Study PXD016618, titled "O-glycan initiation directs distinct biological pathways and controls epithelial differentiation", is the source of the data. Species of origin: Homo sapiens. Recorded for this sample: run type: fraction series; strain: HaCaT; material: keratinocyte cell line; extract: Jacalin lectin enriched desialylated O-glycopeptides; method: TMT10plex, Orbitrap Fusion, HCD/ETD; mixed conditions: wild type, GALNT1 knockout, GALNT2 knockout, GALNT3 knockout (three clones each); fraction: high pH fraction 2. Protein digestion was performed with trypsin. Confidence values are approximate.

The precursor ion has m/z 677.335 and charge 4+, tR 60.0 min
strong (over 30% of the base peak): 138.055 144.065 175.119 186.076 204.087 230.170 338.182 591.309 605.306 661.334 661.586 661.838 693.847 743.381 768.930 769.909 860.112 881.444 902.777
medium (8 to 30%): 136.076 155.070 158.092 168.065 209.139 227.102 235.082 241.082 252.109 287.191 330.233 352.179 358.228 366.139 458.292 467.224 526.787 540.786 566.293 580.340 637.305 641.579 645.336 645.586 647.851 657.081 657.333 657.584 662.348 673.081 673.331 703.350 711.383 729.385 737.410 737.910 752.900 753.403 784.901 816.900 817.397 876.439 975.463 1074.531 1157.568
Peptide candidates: {"(tmt)-GAM(ox)RPEQEELVM(ox)VGTNHVEYR": "99%"}
Modifications: a TMT 6/10/11-plex tag on the N-terminus, oxidation on M3 and oxidation on M12; Matched intensity: 39%; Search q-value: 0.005; Protein match: Protein-tyrosine sulfotransferase 2 (TPST2, O60704); Neutral mass: 2705.311 Da
Marked peaks: 175.119 is y1 +R; 338.182 is y2 +Y; 467.224 is y3 +E; 566.293 is y4 +V; 703.350 is y5 +H; 352.179 is y5^2; 817.397 is y6 +N; 975.463 is y8 +GT; 1074.531 is y9 +V; 287.191 is b1 +(tmt)-G; 358.228 is b2 +A; 637.305 is b9^2; 693.847 is b10^2 +L; 743.381 is b11^2 +V; 816.900 is b12^2 +M(ox); 158.092 is y1-NH3; 1157.568 is y10-CH4SO; 330.233 is a2; 661.334 is prec-CH4SO^4; 673.081 is prec-NH3^4; 902.777 is prec^3; 136.076 is Y immonium; 230.170 is whole tag; 661.586 is prec-CH4SO^4 13C; 661.838 is prec-CH4SO^4 13C2; 673.331 is prec-NH3^4 13C